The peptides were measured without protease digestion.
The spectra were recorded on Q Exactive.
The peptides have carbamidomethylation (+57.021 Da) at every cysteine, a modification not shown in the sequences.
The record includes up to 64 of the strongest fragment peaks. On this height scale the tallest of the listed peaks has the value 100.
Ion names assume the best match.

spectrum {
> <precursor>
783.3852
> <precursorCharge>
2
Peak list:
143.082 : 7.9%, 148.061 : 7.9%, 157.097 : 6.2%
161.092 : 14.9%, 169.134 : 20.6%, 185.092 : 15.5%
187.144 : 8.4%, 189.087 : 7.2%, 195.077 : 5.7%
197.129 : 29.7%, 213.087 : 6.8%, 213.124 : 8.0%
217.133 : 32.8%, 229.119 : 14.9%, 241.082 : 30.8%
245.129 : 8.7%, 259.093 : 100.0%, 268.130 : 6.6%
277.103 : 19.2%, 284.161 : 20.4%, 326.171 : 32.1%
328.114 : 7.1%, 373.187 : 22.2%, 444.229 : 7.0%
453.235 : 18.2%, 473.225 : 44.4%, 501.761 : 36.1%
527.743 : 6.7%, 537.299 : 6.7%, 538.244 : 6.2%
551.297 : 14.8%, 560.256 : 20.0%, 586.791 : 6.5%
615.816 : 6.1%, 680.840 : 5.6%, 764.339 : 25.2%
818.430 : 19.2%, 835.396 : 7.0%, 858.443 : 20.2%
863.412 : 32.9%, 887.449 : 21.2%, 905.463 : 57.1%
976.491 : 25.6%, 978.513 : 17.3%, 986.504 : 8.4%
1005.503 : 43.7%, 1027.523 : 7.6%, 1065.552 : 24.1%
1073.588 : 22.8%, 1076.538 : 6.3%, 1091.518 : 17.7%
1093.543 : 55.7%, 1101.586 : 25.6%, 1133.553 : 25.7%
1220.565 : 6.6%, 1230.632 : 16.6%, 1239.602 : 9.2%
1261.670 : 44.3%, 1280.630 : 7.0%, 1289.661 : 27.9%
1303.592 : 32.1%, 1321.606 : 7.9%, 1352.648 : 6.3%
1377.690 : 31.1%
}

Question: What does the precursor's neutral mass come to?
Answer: 1564.756 Da, from (m/z − 1.00728) × 2.

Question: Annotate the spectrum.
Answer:
| m/z | ion |
|---|---|
| 148.061 | y1 +E |
| 277.103 | y2 +E |
| 473.225 | y4 +PV |
| 560.256 | y5 +S |
| 1005.503 | y9 |
| 1133.553 | y10 +Q |
| 1280.630 | y11 +F |
| 1377.690 | y12 +P |
| 189.087 | b2 +ST |
| 1093.543 | b10 |
| 1289.661 | b12 +PV |
| 259.093 | y2-H2O |
| 268.130 | b3-H2O |
| 586.791 | b11-H2O++ |
| 161.092 | a2 |
| 1065.552 | a10 |
| 1261.670 | a12 |
| 284.161 | int(SPV) |
| 326.171 | int(PVE) |
| 373.187 | int(PFQ) |

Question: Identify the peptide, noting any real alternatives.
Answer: STPFQFRAASPVEE
Assignment confidence: secure
Also possible: none

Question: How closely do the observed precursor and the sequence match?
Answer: Calculation gives m/z 783.3834, hence an error of +2.3 ppm.

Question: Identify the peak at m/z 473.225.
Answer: Identity of m/z 473.225: y4 - the last 4 residues (PVEE), charge 1+.

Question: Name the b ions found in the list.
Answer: b2, b10 and b12.